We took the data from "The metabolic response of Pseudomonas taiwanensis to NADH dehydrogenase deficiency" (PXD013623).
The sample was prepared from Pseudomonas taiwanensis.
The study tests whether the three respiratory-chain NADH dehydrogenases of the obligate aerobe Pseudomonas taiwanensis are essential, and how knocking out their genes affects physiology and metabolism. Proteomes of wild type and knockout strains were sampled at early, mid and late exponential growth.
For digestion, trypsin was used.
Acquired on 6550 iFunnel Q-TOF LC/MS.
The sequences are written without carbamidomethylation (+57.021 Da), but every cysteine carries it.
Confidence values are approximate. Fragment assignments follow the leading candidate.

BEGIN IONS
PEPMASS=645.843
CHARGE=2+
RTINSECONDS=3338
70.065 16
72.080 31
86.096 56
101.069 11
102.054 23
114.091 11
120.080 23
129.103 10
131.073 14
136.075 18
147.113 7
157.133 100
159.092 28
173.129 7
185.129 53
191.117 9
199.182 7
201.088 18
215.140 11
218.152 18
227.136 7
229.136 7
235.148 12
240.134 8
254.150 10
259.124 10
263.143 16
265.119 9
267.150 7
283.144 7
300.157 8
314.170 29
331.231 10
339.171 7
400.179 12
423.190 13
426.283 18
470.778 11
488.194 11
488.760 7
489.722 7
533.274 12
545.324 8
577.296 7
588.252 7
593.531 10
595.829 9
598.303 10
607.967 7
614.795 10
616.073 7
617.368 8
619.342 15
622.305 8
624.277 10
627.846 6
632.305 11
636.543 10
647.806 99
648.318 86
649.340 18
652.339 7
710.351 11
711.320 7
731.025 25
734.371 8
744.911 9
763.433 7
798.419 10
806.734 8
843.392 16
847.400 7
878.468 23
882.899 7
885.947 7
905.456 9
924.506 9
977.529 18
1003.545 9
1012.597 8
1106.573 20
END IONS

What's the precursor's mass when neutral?
Neutral mass: 1289.671 Da; formula: (m/z − 1.00728) × 2.

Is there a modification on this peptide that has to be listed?
None.

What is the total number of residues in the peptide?
It has 12 residues.

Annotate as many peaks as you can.
147.113	y(1)+ +K
218.152	y(2)+ +A
331.231	y(3)+ +L
545.324	y(5)+ +DV
763.433	y(7)+ +FA
878.468	y(8)+ +D
977.529	y(9)+ +V
1106.573	y(10)+ +E
185.129	b(2)+ +AI
314.170	b(3)+ +E
129.103	y(1)-H2O+
843.392	b(8)-H2O+
157.133	a(2)+
72.080	immonium V
86.096	immonium L/I
102.054	immonium E
120.080	immonium F

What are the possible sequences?
AIEVDFADVLAK, 99%

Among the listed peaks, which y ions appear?
y1, y2, y3, y5, y7, y8, y9 and y10.

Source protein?
DUF2333 family protein (HU747_21825, A0ABR6VCS8), residues 281 to 292; the same sequence is also encoded elsewhere (other genes: 1).

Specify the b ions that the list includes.
b2 and b3.

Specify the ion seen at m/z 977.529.
It is y(9)+ at m/z 977.529: the last 9 residues (VDFADVLAK), charge 1+.